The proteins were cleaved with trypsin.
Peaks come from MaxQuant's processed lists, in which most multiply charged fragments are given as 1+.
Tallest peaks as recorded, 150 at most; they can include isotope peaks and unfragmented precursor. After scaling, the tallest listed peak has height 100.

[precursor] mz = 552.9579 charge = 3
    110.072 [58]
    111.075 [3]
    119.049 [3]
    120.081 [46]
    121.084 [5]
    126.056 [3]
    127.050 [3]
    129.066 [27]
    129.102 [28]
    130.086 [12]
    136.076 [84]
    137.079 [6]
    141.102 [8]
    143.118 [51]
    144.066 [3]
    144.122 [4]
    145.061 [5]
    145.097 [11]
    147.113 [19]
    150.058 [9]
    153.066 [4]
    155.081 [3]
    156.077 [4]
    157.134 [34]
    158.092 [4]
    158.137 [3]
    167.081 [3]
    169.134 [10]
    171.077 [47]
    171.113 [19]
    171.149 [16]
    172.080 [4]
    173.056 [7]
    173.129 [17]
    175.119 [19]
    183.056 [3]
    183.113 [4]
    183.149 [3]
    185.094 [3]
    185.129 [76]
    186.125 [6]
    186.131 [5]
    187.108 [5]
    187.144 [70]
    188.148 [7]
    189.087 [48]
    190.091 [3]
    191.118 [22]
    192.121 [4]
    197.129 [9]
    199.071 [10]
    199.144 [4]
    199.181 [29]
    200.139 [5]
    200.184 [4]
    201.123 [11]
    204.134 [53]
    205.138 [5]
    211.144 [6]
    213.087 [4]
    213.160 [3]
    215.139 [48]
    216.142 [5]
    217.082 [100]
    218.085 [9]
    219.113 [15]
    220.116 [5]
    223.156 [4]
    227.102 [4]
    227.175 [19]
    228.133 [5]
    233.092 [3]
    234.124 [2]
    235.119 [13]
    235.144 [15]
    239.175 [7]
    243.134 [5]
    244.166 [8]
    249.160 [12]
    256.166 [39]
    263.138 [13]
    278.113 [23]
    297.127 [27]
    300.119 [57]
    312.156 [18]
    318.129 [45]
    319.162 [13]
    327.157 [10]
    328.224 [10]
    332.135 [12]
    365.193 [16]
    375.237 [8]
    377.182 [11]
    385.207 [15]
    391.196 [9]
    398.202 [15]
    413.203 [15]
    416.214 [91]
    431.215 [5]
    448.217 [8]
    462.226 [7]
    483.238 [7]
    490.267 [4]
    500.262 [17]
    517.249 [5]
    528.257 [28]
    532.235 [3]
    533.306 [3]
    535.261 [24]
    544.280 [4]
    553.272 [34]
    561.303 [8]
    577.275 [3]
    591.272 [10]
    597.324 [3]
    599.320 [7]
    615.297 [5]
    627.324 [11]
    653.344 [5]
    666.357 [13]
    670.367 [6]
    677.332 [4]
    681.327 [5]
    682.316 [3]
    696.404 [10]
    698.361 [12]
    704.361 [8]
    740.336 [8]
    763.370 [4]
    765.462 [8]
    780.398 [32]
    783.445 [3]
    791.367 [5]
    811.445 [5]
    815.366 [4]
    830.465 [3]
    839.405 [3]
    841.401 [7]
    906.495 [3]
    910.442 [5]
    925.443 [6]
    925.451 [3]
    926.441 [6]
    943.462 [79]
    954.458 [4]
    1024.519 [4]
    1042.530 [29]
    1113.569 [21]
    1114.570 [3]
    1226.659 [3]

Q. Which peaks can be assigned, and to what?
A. 110.072 = H immonium, 111.075 = H immonium M+1, 129.102 = y1-H2O+, 130.086 = y1-NH3+, 136.076 = Y immonium, 137.079 = Y immonium M+1, 143.118 = internal AV-CO, 144.122 = internal AV-CO M+1, 145.061 = internal DG-CO, 147.113 = y1+, 157.134 = internal LA-CO, 158.137 = internal LA-CO M+1, 171.113 = internal AV, 173.056 = internal DG, 185.094 = internal PD-CO, 185.129 = internal LA, 186.125 = y2-H2O+, 186.131 = internal LA M+1, 187.108 = y2-NH3+, 187.144 = internal TL-CO, 188.148 = internal TL-CO M+1, 189.087 = a2+, 190.091 = a2+ M+1, 197.129 = internal TL-H2O, 199.071 = b2-H2O+, 199.181 = internal LL-CO, 200.139 = internal NI-CO, 200.184 = internal LL-CO M+1, 204.134 = y2+, 205.138 = y2+ M+1, 213.087 = internal PD, 215.139 = internal TL, 216.142 = internal TL M+1, 217.082 = b2+, 218.085 = b2+ M+1, 227.175 = internal LL, 228.133 = internal NI, 235.119 = internal HP, 235.144 = internal VY-CO, 263.138 = internal VY, 278.113 = internal YN, 300.119 = b3-H2O+, 318.129 = b3+, 319.162 = y3+, 328.224 = internal TLL, 365.193 = internal NIH, 377.182 = internal VYN, 391.196 = internal YNI, 398.202 = y4-H2O+, 413.203 = b4-H2O+, 416.214 = y4+, 431.215 = b4+, 448.217 = internal AVYN, 490.267 = internal VYNI, 528.257 = internal YNIH, 535.261 = y5-H2O+, 597.324 = b6-H2O+, 666.357 = y6+, 670.367 = y12++, 763.370 = y7-NH3+, 780.398 = y7+, 925.451 = y8-H2O+, 926.441 = y8-NH3+, 943.462 = y8+, 1024.519 = y9-H2O+, 1042.530 = y9+, 1113.569 = y10+, 1114.570 = y10+ M+1, 1226.659 = y11+

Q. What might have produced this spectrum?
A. TDTLLAVYNIHPDGK
Reliability: confident, 99%

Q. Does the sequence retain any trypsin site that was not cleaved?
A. Count: 0.

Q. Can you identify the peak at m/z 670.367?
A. The ion y12++ gives the peak at m/z 670.367; it corresponds to the last 12 residues (LLAVYNIHPDGK), charge 2+.

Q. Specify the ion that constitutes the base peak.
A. m/z 217.082 represents b2+, namely the first 2 residues (TD), charge 1+.